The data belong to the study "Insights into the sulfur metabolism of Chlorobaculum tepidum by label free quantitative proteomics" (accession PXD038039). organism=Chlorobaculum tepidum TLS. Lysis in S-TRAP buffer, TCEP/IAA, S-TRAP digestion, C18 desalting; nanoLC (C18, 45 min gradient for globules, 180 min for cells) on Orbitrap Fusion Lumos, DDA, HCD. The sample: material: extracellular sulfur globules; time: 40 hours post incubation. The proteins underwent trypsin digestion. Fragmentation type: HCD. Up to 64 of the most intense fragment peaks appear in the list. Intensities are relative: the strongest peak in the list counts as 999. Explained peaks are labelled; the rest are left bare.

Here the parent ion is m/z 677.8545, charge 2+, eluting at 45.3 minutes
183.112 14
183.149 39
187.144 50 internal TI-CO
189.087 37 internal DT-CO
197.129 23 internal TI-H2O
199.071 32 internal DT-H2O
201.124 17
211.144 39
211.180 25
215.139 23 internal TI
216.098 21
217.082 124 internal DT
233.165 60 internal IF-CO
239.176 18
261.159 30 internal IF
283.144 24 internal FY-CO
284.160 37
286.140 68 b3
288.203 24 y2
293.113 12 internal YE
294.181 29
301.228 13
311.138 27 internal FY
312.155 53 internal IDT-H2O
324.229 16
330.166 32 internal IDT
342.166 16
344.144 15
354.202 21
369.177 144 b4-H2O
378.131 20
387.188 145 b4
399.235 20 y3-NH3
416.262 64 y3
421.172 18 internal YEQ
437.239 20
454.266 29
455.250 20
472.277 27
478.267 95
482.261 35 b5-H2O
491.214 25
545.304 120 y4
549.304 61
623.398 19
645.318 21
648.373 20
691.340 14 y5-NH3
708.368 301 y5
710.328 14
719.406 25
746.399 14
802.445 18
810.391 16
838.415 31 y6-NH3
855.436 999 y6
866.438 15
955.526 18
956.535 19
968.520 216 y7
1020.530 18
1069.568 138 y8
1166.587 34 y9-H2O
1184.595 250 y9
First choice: GIDTIFYEQLR (99%)
Chemical formula: C62H95N15O19; Monoisotopic mass: 1353.6929 Da; Explained intensity: 79%; Cleavages seen: 8 of 10; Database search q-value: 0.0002; Precursor neutral mass: 1353.694 Da